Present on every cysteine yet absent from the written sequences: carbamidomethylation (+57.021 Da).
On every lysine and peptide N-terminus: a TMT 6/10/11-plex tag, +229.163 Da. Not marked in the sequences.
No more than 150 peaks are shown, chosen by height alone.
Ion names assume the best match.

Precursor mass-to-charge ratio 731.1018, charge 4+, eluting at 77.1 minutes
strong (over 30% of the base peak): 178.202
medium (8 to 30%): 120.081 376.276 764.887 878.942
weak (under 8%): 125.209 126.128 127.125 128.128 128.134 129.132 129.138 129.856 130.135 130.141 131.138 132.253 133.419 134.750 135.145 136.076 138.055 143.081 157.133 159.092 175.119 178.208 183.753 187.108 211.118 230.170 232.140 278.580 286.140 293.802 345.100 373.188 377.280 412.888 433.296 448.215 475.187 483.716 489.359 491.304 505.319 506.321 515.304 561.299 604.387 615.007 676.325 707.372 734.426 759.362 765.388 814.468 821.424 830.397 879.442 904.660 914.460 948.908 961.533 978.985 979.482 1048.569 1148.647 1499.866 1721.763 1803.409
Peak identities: 175.119: y1 | 232.140: y2 | 448.215: y4 | 561.299: y5 | 676.325: y6 | 515.304: b3 | 814.468: b5 | 961.533: b6 | 1048.569: b7 | 707.372: b10^2 | 764.887: b11^2 | 821.424: b12^2 | 878.942: b13^2 | 914.460: b14^2 | 978.985: b15^2 | 759.362: y7-CH4SO | 830.397: y8-CH4SO | 120.081: imm(F) | 159.092: imm(W) | 230.170: cleaved tag | 126.128: tag reporter | 127.125: tag reporter | 128.128: tag reporter | 128.134: tag reporter | 129.132: tag reporter | 129.138: tag reporter | 130.135: tag reporter | 130.141: tag reporter | 131.138: tag reporter | 765.388: b11^2 M+1 | 879.442: b13^2 M+1 | 979.482: b15^2 M+1
Suggested sequence: AVDWIFSHIDDLDAEAAM[Oxidation]DISEGR
Certainty: 0.99
Molecular formula: C124[13C]4H194N31[15N]O44S; Calculated monoisotopic mass: 2920.3752 Da; Precursor error: +1.0 ppm; Measured neutral mass: 2920.378 Da

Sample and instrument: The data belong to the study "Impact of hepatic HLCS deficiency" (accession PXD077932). Derived from Mus musculus. The peptides come from proteins digested with trypsin. Instrument: Orbitrap Fusion Lumos; fragmentation: HCD.